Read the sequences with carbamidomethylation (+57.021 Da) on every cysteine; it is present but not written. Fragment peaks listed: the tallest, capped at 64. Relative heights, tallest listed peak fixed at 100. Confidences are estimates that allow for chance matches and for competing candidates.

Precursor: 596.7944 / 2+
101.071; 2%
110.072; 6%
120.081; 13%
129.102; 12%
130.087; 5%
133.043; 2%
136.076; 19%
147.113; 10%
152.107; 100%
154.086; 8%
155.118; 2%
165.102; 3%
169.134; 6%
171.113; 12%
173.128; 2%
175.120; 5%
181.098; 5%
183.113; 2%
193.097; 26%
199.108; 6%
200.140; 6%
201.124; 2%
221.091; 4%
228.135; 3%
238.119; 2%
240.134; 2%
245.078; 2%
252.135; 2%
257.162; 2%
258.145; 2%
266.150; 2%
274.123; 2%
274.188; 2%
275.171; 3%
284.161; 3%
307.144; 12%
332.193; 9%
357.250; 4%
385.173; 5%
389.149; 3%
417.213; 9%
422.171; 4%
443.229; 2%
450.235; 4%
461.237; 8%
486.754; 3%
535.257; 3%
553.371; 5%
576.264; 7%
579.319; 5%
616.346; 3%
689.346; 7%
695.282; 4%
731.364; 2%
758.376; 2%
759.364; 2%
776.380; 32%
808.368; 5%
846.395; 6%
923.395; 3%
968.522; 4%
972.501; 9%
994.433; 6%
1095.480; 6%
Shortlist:
#1 GYK(+68.03)SLDEGQK | 90%
Calculated mass: 1191.5772 Da
Mass error: -2.4 ppm
Organism: Escherichia coli
Observed mass: 1191.574 Da
Termini: one end was not made by the enzyme
Order not fixed by the main ion series: G1-Y2
Fragment matches: 776.38 y7, 193.10 a2, 136.08 Imm-Y, 129.10 y1-H2O, 147.11 y1, 972.50 y8, 417.21 b3, 332.19 y3, 461.24 y4, 689.35 y6, 576.26 y5, 130.09 y1-NH3, 221.09 b2, 486.75 y8^2, 275.17 y2, 443.23 y4-H2O, 258.15 y2-NH3, 101.07 Imm-Q, 758.38 y7-H2O, 257.16 y2-H2O

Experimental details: Taxon: Escherichia coli. Conditions of this sample: material: whole-cell protein; genotype: wild type; extract: crotonyl-lysine peptide enrichment. Digestion enzyme: trypsin. Mass spectrometer Q Exactive, fragmentation HCD.